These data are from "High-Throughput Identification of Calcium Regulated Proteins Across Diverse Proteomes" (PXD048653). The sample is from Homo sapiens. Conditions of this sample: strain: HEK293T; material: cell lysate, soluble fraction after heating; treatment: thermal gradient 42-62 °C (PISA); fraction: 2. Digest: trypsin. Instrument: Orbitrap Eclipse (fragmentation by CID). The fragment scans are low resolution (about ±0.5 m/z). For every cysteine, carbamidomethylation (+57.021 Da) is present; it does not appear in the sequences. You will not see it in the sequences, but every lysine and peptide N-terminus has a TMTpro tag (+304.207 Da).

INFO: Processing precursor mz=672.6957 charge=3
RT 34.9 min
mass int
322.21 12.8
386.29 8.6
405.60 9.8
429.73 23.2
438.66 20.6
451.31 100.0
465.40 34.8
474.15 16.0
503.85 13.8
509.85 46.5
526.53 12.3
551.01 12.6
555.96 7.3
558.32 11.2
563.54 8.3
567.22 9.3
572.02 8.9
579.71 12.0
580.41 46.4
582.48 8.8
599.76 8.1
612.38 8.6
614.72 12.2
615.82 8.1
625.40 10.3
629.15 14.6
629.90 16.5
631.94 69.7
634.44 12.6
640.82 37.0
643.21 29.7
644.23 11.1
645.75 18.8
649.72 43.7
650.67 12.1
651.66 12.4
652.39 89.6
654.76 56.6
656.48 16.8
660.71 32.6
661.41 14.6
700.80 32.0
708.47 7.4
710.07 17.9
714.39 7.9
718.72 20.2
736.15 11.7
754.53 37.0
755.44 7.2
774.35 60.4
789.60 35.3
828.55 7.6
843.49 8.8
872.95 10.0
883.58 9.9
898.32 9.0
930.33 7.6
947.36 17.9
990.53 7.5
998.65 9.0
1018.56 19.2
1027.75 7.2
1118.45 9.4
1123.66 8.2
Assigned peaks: y1 (451.31), b7-H2O^2 (465.40), b7^2 (474.15), b8^2 (509.85), b9^2 (567.22), y2 (580.41), y9^2 (614.72), b10^2 (631.94), b4 (661.41), b12-H2O^2 (710.07), y4 (754.53), y4 iso1 (755.44), b13-H2O^2 (774.35), b5 (789.60), y5 (883.58), y6 (998.65), b8 (1018.56)
Putative peptide: VVSAQSAADESSEK - 0.99
Modifications: only the fixed ones; Elemental formula: C72[13C]14H144N18[15N]4O32; Mass error: -0.8 ppm; Intensity explained: 41%; Bonds covered: 8 of 13; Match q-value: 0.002; Species: Homo sapiens; Observed mass: 2015.065 Da